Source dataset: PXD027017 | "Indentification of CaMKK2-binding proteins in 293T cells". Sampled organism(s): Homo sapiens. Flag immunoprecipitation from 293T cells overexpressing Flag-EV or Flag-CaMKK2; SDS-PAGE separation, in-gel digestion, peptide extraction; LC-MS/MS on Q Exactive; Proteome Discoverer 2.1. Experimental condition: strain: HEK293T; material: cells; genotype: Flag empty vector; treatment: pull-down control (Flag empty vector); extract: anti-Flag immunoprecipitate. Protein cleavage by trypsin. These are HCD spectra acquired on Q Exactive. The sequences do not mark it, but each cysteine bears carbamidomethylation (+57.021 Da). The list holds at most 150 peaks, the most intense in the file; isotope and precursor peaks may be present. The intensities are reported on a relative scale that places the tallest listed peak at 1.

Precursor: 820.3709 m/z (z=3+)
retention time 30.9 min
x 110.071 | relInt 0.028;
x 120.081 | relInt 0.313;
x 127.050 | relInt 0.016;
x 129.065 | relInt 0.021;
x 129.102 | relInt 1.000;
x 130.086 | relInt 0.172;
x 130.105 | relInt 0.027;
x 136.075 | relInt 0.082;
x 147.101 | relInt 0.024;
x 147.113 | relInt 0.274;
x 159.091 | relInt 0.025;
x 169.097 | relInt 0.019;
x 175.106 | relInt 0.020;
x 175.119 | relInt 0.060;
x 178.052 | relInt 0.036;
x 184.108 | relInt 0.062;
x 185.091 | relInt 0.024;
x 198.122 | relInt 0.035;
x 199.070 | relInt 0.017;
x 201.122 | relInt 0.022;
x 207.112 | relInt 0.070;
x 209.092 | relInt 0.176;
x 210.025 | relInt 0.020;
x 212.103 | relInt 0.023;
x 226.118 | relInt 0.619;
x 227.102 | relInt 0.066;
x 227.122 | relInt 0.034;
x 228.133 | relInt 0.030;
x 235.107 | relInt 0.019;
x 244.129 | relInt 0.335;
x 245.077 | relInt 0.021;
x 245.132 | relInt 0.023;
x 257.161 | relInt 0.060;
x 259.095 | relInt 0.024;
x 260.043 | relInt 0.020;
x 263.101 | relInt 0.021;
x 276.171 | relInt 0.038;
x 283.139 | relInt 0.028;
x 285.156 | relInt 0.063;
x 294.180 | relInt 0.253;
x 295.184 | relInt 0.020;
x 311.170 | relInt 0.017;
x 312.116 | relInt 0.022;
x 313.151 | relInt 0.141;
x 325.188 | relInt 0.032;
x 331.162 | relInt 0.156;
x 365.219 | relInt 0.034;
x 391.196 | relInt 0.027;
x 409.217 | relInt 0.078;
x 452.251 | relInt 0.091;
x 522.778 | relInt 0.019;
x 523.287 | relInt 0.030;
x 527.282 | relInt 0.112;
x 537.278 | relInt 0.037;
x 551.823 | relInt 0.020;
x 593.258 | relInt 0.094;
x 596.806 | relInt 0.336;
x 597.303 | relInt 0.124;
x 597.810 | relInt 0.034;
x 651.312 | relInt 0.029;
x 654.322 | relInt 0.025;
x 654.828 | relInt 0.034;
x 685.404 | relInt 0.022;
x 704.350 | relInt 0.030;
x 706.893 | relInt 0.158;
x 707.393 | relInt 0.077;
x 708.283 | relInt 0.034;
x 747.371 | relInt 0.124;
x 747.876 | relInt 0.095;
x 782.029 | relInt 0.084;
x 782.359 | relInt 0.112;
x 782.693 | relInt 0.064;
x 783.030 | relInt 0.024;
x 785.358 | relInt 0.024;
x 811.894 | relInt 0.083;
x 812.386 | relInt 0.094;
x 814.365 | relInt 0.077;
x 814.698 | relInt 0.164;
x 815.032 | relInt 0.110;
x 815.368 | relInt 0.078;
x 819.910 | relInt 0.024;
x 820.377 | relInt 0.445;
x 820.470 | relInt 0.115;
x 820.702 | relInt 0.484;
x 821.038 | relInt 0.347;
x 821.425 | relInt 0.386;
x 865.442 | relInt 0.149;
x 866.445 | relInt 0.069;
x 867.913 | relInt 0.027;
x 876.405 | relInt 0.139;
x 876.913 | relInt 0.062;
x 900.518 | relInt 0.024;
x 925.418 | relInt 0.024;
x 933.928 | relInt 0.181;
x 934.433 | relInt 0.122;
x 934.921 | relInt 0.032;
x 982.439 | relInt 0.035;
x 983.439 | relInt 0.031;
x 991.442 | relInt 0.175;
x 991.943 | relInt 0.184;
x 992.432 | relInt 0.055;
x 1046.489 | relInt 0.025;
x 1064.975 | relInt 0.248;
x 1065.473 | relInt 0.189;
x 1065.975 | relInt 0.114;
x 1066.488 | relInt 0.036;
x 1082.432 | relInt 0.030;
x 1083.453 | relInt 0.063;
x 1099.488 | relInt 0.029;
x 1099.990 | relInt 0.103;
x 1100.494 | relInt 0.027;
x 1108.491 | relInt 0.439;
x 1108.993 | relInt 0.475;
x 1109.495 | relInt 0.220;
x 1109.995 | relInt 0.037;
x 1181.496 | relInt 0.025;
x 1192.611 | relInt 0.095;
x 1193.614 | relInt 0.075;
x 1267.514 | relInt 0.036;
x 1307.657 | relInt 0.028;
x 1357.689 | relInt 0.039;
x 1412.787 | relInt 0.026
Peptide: DKSFDDEESVDGNRPSSAASAFK
Assignment confidence: 0.99
Could also be: none
Formula: C102H155N29O42
Theoretical neutral mass: 2458.0884 Da
Share of listed intensity explained: 70%
Cleavages seen: 16 of 22
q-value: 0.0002
Source protein: CLIP-associating protein 2 (CLASP2, O75122)
Location: 6-28
Taxon: Homo sapiens
Order taken from the database: S9-V10, G12-R14, P15-A18
Identified fragments: 129.102 [y1-H2O] | 226.118 [b2-H2O] | 1108.993 [y21^2+ iso1] | 820.377 [precursor^3+] | 1108.491 [y21^2+] | 596.806 [y12^2+] | 244.129 [b2] | 120.081 [immonium F] | 147.113 [y1] | 294.180 [y2] | 1064.975 [y20^2+] | 1109.495 [y21^2+ iso2] | 1065.473 [y20^2+ iso1] | 991.943 [y19^2+ iso1] | 933.928 [y18^2+] | 991.442 [y19^2+] | 130.086 [y1-NH3] | 814.698 [precursor-NH3^3+] | 331.162 [b3] | 865.442 [y9] | 313.151 [b3-H2O] | 597.303 [y12^2+ iso1] | 747.371 [y15^2+] | 934.433 [y18^2+ iso1] | 1065.975 [y20^2+ iso2] | 782.359 [y22^3+ iso1] | 815.032 [precursor-NH3^3+ iso1] | 1192.611 [y12] | 747.876 [y15^2+ iso1] | 593.258 [b5] | 452.251 [y4] | 782.029 [y22^3+] | 811.894 [y16^2+] | 815.368 [precursor-NH3^3+ iso2] | 814.365 [precursor-H2O^3+] | 1193.614 [y12 iso1] | 207.112 [internal SF-CO] | 866.445 [y9 iso1] | 227.102 [b2-NH3] | 782.693 [y22^3+ iso2] | 276.171 [y2-H2O] | 1109.995 [y21^2+ iso3] | 982.439 [y19-H2O^2+] | 227.122 [b2-H2O iso1] | 654.828 [y13^2+ iso1] | 365.219 [y3] | 708.283 [b6] | 597.810 [y12^2+ iso2] | 523.287 [y5] | 1099.488 [y21-H2O^2+] | 130.105 [y1-H2O iso1] | 654.322 [y13^2+] | 185.091 [internal PS] | 783.030 [y22^3+ iso3] | 925.418 [y18-NH3^2+] | 259.095 [internal EE] | 245.132 [b2 iso1] | 245.077 [internal DE] | 263.101 [internal FD] | 295.184 [y2 iso1] | 235.107 [internal SF]